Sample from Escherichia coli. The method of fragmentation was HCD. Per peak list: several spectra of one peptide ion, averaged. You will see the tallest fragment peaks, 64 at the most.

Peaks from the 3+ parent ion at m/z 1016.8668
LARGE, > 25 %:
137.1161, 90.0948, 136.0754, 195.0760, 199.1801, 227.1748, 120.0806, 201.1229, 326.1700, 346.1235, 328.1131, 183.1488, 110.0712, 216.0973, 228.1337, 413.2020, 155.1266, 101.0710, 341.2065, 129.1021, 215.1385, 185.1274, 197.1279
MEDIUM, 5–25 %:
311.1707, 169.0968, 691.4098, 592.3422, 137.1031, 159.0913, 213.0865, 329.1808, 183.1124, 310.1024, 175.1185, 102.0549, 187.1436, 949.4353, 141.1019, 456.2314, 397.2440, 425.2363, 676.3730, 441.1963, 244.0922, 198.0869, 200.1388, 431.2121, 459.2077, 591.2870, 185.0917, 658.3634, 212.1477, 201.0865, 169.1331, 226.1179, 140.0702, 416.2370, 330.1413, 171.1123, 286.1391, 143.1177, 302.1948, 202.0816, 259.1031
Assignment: ETDIVTLPIQHDSAAELAQPLDVK[+8.0142]DWK[+8.0142]
Chance of being right: 0.90
Chemical formula: C123[13C]12H214N30[15N]4O45
Matched intensity: 34%
Source protein: Respiratory nitrate reductase 1 alpha chain (narG, P09152)
Protein's organism: Escherichia coli
Order taken from the database: E1-D3, V5-D22
Fragment annotation: 101.0710 [Imm-Q], 102.0549 [a1+], 110.0712 [Imm-H], 137.1161 [y1-H2O+], 155.1266 [y1+], 159.0913 [Imm-W], 213.0865 [b2-H2O+], 326.1700 [int. PLD], 328.1131 [b3-H2O+], 341.2065 [y2+], 346.1235 [b3+], 425.2363 [int. PLDV], 431.2121 [a4+], 441.1963 [b4-H2O+], 456.2314 [y3+], 459.2077 [b4+], 591.2870 [int. PIQHD], 592.3422 [y4+], 676.3730 [int. PLDVK[+8.0142]D], 691.4098 [y5+]